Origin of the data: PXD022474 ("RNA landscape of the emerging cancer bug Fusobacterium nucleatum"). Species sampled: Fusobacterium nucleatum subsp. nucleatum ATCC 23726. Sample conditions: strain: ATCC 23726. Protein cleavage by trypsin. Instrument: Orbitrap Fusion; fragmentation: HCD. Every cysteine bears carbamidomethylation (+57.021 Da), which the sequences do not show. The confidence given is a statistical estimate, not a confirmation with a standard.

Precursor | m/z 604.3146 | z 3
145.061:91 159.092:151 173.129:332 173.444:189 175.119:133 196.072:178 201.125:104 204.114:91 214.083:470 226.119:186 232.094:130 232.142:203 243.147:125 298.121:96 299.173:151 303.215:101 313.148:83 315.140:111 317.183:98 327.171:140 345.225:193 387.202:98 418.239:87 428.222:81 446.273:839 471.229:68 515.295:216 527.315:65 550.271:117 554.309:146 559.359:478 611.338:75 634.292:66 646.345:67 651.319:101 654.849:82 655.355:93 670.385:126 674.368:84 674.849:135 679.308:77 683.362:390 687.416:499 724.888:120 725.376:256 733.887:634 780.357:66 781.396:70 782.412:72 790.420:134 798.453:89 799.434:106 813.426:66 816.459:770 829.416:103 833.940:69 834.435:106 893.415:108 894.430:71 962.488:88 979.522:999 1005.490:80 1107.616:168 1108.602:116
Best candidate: GSSLTGSNKYEQITLGR
Est. probability: 99%
Could also be: -
Mods: none; Precursor mass error: -0.1 ppm; Share of listed intensity explained: 74%; Protein: Outer membrane protein transport protein, Ompp1/FadL/TodX family (HMPREF0397_0080, D5RA45); Protein positions: 142-158; Taxon: Fusobacterium nucleatum; Neutral mass: 1809.922 Da
Fragment assignments:
145.061 91 b2
159.092 151 ?
173.129 332 int SL-CO
173.444 189 ?
175.119 133 y1
196.072 178 ?
201.125 104 int SL
204.114 91 ?
214.083 470 b3-H2O
226.119 186 ?
232.094 130 b3
232.142 203 y2
243.147 125 int NK
298.121 96 ?
299.173 151 ?
303.215 101 ?
313.148 83 ?
315.140 111 ?
317.183 98 ?
327.171 140 b4-H2O
345.225 193 y3
387.202 98 int GSNK
418.239 87 ?
428.222 81 ?
446.273 839 y4
471.229 68 ?
515.295 216 ?
527.315 65 ?
550.271 117 ?
554.309 146 y9²⁺
559.359 478 y5
611.338 75 y10²⁺
634.292 66 ?
646.345 67 y11-NH3²⁺
651.319 101 ?
654.849 82 y11²⁺
655.355 93 y11²⁺ isotope
670.385 126 y6-NH3
674.368 84 ?
674.849 135 y12-NH3²⁺
679.308 77 ?
683.362 390 y12²⁺
687.416 499 y6
724.888 120 y13-H2O²⁺
725.376 256 y13-NH3²⁺
733.887 634 y13²⁺
780.357 66 ?
781.396 70 b15-H2O²⁺
782.412 72 ?
790.420 134 y14²⁺
798.453 89 y7-H2O
799.434 106 y7-NH3
813.426 66 ?
816.459 770 y7
829.416 103 ?
833.940 69 y15²⁺
834.435 106 y15²⁺ isotope
893.415 108 ?
894.430 71 ?
962.488 88 y8-NH3
979.522 999 y8
1005.490 80 ?
1107.616 168 y9
1108.602 116 ?